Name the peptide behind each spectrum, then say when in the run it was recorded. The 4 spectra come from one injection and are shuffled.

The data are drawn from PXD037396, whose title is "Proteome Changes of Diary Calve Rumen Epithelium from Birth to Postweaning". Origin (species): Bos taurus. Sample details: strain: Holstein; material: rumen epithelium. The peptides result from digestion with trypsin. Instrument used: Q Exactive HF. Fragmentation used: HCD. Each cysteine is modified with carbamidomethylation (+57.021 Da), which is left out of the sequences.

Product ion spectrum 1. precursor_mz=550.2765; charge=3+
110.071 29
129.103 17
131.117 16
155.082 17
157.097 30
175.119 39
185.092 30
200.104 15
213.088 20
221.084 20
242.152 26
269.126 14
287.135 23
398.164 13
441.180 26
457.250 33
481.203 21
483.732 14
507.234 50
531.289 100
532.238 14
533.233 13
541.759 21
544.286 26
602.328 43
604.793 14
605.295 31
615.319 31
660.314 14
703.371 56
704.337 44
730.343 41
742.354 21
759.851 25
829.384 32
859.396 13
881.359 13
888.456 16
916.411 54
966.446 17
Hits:
  LQAQLEHSHSSQQR	very high, 99%
Assignments: 704.337 -> y12++, 175.119 -> y1+, 829.384 -> y7+, 605.295 -> y5+, 110.071 -> Imm-H, 242.152 -> b2+, 759.851 -> y13-NH3++, 742.354 -> y6+, 966.446 -> y8+, 483.732 -> y8++, 604.793 -> y10++, 660.314 -> y11-NH3++
Eluted at 8.1 min

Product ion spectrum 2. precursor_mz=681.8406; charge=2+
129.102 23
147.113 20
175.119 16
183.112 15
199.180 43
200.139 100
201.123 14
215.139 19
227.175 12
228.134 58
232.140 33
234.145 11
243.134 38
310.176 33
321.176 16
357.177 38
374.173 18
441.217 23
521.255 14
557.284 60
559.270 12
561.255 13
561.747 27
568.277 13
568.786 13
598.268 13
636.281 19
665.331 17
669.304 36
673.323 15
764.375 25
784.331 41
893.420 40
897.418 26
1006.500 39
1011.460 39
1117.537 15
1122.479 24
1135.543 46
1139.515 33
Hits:
  NLEIEKDAESSK	very high, 99%
Assignments: 200.139 -> a2+, 228.134 -> b2+, 1135.543 -> y10+, 893.420 -> y8+, 1006.500 -> y9+, 243.134 -> int LE, 357.177 -> b3+, 764.375 -> y7+, 129.102 -> y1-H2O+, 147.113 -> y1+, 636.281 -> y6+, 215.139 -> int LE-CO, 374.173 -> y7-NH3++, 321.176 -> y3+, 673.323 -> prec-NH3++, 1117.537 -> y10-H2O+, 521.255 -> y5+, 568.277 -> y10++, 559.270 -> y10-H2O++, 234.145 -> y2+
Eluted at 14.8 min

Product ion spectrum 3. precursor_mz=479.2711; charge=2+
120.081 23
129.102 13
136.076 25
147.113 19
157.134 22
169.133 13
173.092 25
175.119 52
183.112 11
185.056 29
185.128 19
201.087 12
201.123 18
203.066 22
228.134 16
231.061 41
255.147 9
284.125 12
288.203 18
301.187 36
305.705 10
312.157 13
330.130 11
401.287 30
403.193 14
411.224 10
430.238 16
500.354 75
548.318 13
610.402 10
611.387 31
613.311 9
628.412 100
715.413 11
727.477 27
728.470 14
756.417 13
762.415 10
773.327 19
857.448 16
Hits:
  DDVQVLLR	very high, 99%
Assignments: 628.412 -> y5+, 500.354 -> y4+, 175.119 -> y1+, 231.061 -> b2+, 611.387 -> y5-NH3+, 401.287 -> y3+, 727.477 -> y6+, 203.066 -> a2+, 288.203 -> y2+, 228.134 -> int VQ, 330.130 -> b3+
Eluted at 33.5 min

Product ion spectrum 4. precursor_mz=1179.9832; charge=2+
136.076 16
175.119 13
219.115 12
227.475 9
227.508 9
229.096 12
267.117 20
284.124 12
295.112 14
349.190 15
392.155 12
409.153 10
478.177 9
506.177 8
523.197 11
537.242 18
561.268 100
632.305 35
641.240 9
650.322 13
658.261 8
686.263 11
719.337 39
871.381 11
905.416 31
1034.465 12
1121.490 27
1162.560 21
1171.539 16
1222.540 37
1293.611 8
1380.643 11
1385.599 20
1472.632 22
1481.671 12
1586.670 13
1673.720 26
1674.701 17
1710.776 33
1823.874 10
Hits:
  YMNNYSNSYTSEWSAPDAMK	very high, 99%
Assignments: 561.268 -> y5+, 719.337 -> y7+, 1222.540 -> y11+, 632.305 -> y6+, 905.416 -> y8+, 1121.490 -> y10+, 1673.720 -> y15+, 1472.632 -> y13+, 1385.599 -> y12+, 267.117 -> a2+, 136.076 -> Imm-Y, 349.190 -> y3+, 295.112 -> b2+, 1586.670 -> y14+, 284.124 -> int APD, 392.155 -> int NNY, 1034.465 -> y9+, 523.197 -> b4+, 686.263 -> b5+, 409.153 -> b3+, 658.261 -> a5+
Eluted at 41.3 min